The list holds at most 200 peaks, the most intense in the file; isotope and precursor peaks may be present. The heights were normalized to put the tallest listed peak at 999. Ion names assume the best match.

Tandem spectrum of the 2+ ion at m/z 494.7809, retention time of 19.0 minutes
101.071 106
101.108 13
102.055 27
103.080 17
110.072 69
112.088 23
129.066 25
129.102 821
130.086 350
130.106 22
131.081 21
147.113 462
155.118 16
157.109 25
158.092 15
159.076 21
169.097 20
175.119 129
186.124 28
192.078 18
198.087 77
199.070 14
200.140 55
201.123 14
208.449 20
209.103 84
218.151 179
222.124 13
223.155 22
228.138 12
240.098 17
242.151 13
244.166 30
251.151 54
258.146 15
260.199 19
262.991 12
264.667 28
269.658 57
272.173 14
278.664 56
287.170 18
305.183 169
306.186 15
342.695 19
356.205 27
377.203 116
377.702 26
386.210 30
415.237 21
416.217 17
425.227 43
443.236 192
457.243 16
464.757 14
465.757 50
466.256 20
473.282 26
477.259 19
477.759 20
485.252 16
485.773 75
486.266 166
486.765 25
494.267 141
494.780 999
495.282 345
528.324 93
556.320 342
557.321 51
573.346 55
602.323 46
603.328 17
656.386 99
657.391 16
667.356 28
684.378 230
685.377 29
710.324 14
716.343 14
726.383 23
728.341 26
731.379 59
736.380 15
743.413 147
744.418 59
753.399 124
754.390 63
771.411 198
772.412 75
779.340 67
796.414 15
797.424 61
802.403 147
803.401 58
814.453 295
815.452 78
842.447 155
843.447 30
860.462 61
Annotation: 101.071 (Imm-Q) | 101.108 (Imm-K) | 112.088 (Imm-R-NH3) | 129.102 (y_1-H2O) | 130.086 (y_1-NH3) | 130.106 (y_1-H2O+i) | 131.081 (int(SA-CO)) | 147.113 (y_1) | 159.076 (int(SA)) | 200.140 (y_2-H2O) | 201.123 (y_2-NH3) | 218.151 (y_2) | 222.124 (b_4^2) | 242.151 (int(LQ)) | 269.658 (b_5-H2O^2) | 278.664 (b_5^2) | 287.170 (y_3-H2O) | 305.183 (y_3) | 306.186 (y_3+i) | 342.695 (b_6^2) | 356.205 (b_3) | 377.203 (b_7-H2O^2) | 377.702 (b_7-H2O^2+i) | 386.210 (b_7^2) | 415.237 (y_4-H2O) | 416.217 (y_4-NH3) | 425.227 (b_4-H2O) | 443.236 (b_4) | 457.243 (int(QSLQ)) | 485.773 (p-H2O^2) | 486.266 (p-NH3^2) | 486.765 (p-NH3^2+i) | 494.780 (p^2) | 495.282 (p^2+i) | 528.324 (a_5) | 556.320 (b_5) | 557.321 (b_5+i) | 656.386 (a_6) | 657.391 (a_6+i) | 667.356 (b_6-NH3) | 684.378 (b_6) | 685.377 (b_6+i) | 743.413 (y_7-H2O) | 744.418 (y_7-H2O+i) | 753.399 (b_7-H2O) | 754.390 (b_7-NH3) | 771.411 (b_7) | 772.412 (b_7+i) | 814.453 (y_8-H2O) | 815.452 (y_8-H2O+i) | 842.447 (b_8) | 843.447 (b_8+i)
Likeliest peptide: RAQSLQSAK
Confidence: 99%
Chemical formula: C40H73N15O14; Calculated monoisotopic mass: 987.5461 Da; Share of listed intensity explained: 79%; Protein match: Periplakin (PPL, O60437); Position in protein: 721-729; Neutral mass: 987.547 Da; Order taken from the database: R1-Q3

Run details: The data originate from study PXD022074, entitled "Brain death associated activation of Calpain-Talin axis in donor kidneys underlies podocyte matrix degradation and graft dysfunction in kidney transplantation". Derived from Homo sapiens. Sample details: run type: fraction series; material: kidney cortex biopsy, pooled; fraction: gel slice 05. Protein cleavage by trypsin. Measured on Q Exactive HF.